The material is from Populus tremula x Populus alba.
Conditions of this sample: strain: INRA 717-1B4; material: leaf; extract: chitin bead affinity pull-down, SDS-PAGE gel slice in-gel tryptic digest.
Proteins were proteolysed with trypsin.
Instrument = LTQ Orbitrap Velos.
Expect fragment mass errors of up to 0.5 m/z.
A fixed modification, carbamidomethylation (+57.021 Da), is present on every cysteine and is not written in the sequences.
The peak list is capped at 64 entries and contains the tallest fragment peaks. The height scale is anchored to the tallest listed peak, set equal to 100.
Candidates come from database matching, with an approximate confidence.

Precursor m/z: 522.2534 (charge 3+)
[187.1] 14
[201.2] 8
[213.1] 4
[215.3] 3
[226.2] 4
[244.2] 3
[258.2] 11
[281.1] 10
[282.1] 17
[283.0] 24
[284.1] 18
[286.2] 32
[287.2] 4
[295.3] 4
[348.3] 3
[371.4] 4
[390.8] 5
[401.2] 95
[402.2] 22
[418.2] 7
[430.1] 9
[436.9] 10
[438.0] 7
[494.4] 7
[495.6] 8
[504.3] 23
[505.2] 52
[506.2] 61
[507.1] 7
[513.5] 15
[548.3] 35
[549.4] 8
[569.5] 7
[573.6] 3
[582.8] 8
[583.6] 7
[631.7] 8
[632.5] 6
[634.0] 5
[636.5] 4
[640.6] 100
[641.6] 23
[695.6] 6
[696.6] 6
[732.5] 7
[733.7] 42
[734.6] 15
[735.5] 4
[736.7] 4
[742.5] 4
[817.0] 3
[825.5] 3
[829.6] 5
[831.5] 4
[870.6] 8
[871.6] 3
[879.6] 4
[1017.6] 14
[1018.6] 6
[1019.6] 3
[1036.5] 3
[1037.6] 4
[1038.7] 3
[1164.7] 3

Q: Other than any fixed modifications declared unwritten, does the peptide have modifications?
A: No modification to report.

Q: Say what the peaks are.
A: 548.3 -> y4, 348.3 -> y5^2+ +F, 1036.5 -> y8 +PDE, 640.6 -> y10^2+ +DK, 733.7 -> y11^2+ +W, 286.2 -> b2 +VW, 371.4 -> b6^2+, 1017.6 -> b8 +EF, 258.2 -> a2, 401.2 -> y3 or b3, 582.8 -> y9^2+ or b9^2+, 549.4 -> y4 isotope, 1018.6 -> b8 isotope

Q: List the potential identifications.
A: VWDKPDEFFPER (confidence 99%)

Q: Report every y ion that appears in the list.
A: y4, y5, y8, y10 and y11.

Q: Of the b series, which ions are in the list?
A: b2, b6 and b8.

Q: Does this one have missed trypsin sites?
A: No.